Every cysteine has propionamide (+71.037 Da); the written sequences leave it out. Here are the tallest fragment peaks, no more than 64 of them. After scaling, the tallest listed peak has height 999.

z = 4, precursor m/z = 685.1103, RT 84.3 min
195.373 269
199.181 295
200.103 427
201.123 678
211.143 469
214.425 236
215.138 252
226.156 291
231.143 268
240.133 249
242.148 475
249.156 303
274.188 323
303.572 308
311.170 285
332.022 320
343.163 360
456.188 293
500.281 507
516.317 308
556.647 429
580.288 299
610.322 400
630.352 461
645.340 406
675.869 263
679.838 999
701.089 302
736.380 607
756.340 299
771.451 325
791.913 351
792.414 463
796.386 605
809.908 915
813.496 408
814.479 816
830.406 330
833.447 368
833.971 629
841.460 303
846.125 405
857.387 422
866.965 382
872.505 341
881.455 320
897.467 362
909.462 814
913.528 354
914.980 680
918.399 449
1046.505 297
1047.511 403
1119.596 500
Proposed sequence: DSTIEHLLPLFLAQLKDECPEVR - fairly confident, 90%
Formula: C122H197N31O38S
Monoisotopic mass: 2736.4157 Da
Error: -1.3 ppm
Precursor neutral mass: 2736.412 Da
Order taken from the database: D1-L7, P9-L10, A13-Q14, D17-C19, P20-E21, V22-R23
Peaks accounted for:
mz,ion
274.188,y2
500.281,y4
580.288,y9^2
610.322,y15^3
679.838,y11^2
736.380,y12^2
796.386,b7
809.908,y13^2
909.462,b8
914.980,y15^2
918.399,y7
1046.505,y8
1119.596,b10

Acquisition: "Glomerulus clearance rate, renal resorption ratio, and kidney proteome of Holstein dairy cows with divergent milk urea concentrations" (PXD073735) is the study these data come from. Taxon: Bos taurus. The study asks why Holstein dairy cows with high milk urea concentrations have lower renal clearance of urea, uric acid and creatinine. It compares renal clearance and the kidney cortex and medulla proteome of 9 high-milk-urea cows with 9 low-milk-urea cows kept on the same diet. Experimental condition: strain: German Holstein; material: kidney cortex and medulla; medium: total mixed ration, 15% crude protein. Proteins were subjected to digestion with trypsin. Instrument used: Q Exactive HF.